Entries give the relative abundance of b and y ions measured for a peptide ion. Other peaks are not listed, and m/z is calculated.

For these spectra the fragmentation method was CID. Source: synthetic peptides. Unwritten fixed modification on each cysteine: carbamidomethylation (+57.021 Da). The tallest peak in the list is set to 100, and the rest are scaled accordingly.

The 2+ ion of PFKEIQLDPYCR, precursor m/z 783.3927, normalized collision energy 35
{245.128, 2} b2
{335.150, 1} y2
{372.208, 1} b6(2+)
{373.223, 8} b3
{412.192, 1} y6(2+)
{476.221, 1} y7(2+)
{486.263, 1} b8(2+)
{498.213, 2} y3
{502.266, 11} b4
{595.266, 100} y4
{597.285, 4} y9(2+)
{615.350, 12} b5
{616.322, 2} b10(2+)
{661.332, 19} y10(2+)
{696.337, 1} b11(2+)
{710.293, 24} y5
{734.866, 9} y11(2+)
{743.409, 12} b6
{823.377, 13} y6
{856.493, 18} b7
{951.435, 24} y7
{971.520, 69} b8
{1064.519, 20} y8
{1068.572, 1} b9
{1193.562, 17} y9
{1231.636, 1} b10
{1321.657, 3} y10
{1391.666, 3} b11
{1468.725, 1} y11

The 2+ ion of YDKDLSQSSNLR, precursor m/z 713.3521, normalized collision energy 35
{279.098, 1} b2
{288.203, 3} y2
{352.688, 1} y6(2+)
{396.204, 1} y7(2+)
{402.246, 3} y3
{407.193, 3} b3
{469.217, 1} b8(2+)
{489.278, 21} y4
{510.259, 1} y9(2+)
{522.219, 19} b4
{569.754, 1} b10(2+)
{574.307, 59} y10(2+)
{576.310, 22} y5
{626.296, 1} b11(2+)
{631.820, 11} y11(2+)
{635.304, 20} b5
{704.369, 100} y6
{722.336, 3} b6
{791.401, 62} y7
{850.394, 6} b7
{904.485, 36} y8
{937.426, 2} b8
{1019.512, 46} y9
{1024.458, 1} b9
{1138.501, 1} b10
{1147.607, 3} y10
{1251.585, 5} b11
{1262.634, 1} y11

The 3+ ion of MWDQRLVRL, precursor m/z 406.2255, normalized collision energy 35
{132.102, 1} y1
{144.605, 1} y2(2+)
{194.139, 1} y3(2+)
{250.681, 1} y4(2+)
{288.203, 1} y2
{318.127, 7} b2
{328.732, 1} y5(2+)
{359.160, 1} b5(2+)
{387.271, 1} y3
{433.154, 19} b3
{450.275, 56} y7(2+)
{465.237, 1} b7(2+)
{500.355, 1} y4
{543.314, 100} y8(2+)
{561.213, 1} b4
{656.457, 1} y5
{717.314, 1} b5
{830.398, 1} b6
{929.466, 1} b7

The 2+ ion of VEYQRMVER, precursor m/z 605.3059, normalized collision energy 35
{175.119, 11} y1
{229.118, 8} b2
{304.162, 3} y2
{345.689, 4} y5(2+)
{392.182, 2} b3
{403.230, 7} y3
{404.195, 1} b6(2+)
{409.719, 4} y6(2+)
{491.250, 100} y7(2+)
{518.250, 6} b8(2+)
{520.240, 11} b4
{534.270, 24} y4
{676.341, 8} b5
{690.372, 4} y5
{807.382, 15} b6
{818.430, 4} y6
{906.450, 12} b7
{981.493, 5} y7
{1035.493, 44} b8
{1110.536, 1} y8

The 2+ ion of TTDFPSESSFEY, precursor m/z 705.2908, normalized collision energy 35
{203.103, 1} b2
{311.124, 10} y2
{318.130, 17} b3
{458.192, 14} y3
{465.198, 43} b4
{545.224, 15} y4
{562.251, 11} b5
{632.256, 60} y5
{649.283, 15} b6
{761.299, 12} y6
{778.325, 52} b7
{848.331, 12} y7
{865.357, 18} b8
{945.384, 100} y8
{952.389, 14} b9
{1092.452, 4} y9
{1099.458, 27} b10
{1207.479, 1} y10
{1228.500, 49} b11

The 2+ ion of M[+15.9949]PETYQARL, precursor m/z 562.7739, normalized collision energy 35
{244.153, 1} y4(2+)
{245.095, 30} b2
{288.203, 20} y2
{325.685, 2} y5(2+)
{359.240, 50} y3
{374.138, 31} b3
{376.208, 1} y6(2+)
{440.730, 5} y7(2+)
{475.186, 20} b4
{487.299, 69} y4
{489.256, 41} y8(2+)
{497.227, 83} b8(2+)
{638.249, 7} b5
{650.362, 67} y5
{751.410, 100} y6
{766.308, 8} b6
{837.345, 5} b7
{880.452, 72} y7
{977.505, 20} y8
{993.446, 1} b8

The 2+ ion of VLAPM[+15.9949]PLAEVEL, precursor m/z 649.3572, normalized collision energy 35
{213.160, 9} b2
{261.145, 37} y2
{284.197, 16} b3
{360.213, 22} y3
{381.250, 4} b4
{489.255, 59} y4
{528.285, 51} b5
{560.293, 40} y5
{673.377, 15} y6
{738.422, 35} b7
{770.429, 37} y7
{809.459, 100} b8
{917.465, 3} y8
{938.502, 33} b9
{1014.518, 21} y9
{1037.570, 60} b10
{1085.555, 2} y10
{1166.613, 24} b11

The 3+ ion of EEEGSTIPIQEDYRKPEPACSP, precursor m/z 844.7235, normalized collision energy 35
{259.092, 1} b2
{363.133, 1} y3
{388.135, 1} b3
{434.170, 1} y4
{443.210, 1} y8(2+)
{445.157, 1} b4
{521.261, 1} y9(2+)
{531.223, 1} y5
{532.189, 1} b5
{602.793, 1} y10(2+)
{633.236, 1} b6
{660.306, 1} y11(2+)
{724.827, 1} y12(2+)
{746.320, 2} b7
{757.319, 1} y7
{788.857, 3} y13(2+)
{824.378, 1} b14(2+)
{885.413, 2} y8
{888.426, 1} b15(2+)
{893.925, 100} y15(2+)
{936.952, 1} b16(2+)
{950.467, 14} y16(2+)
{956.457, 1} b9
{1000.991, 18} y17(2+)
{1001.474, 18} b17(2+)
{1041.515, 1} y9
{1044.507, 5} y18(2+)
{1073.018, 12} y19(2+)
{1084.516, 1} b10
{1085.519, 1} b19(2+)
{1137.539, 11} y20(2+)
{1165.534, 1} b20(2+)
{1202.060, 1} y21(2+)
{1204.578, 1} y10
{1209.050, 2} b21(2+)
{1213.558, 1} b11
{1319.605, 1} y11
{1328.585, 1} b12
{1448.647, 1} y12
{1491.649, 1} b13
{1647.750, 1} b14
{1786.843, 1} y15

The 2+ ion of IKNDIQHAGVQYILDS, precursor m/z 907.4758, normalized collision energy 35
{334.161, 1} y3
{356.229, 1} b3
{447.245, 1} y4
{471.256, 4} b4
{489.262, 1} b9(2+)
{551.780, 1} y10(2+)
{584.340, 4} b5
{602.825, 4} b11(2+)
{610.308, 3} y5
{615.809, 1} y11(2+)
{672.351, 1} y12(2+)
{684.357, 23} b12(2+)
{712.399, 6} b6
{738.367, 4} y6
{740.899, 68} b13(2+)
{797.441, 43} b14(2+)
{837.435, 1} y7
{849.458, 11} b7
{850.934, 5} y15(2+)
{854.954, 100} b15(2+)
{894.457, 1} y8
{920.495, 10} b8
{965.494, 3} y9
{977.516, 3} b9
{1076.585, 15} b10
{1102.553, 10} y10
{1204.643, 13} b11
{1230.611, 2} y11
{1343.695, 5} y12
{1367.707, 8} b12
{1458.722, 1} y13
{1480.791, 3} b13
{1572.765, 3} y14
{1593.875, 1} b14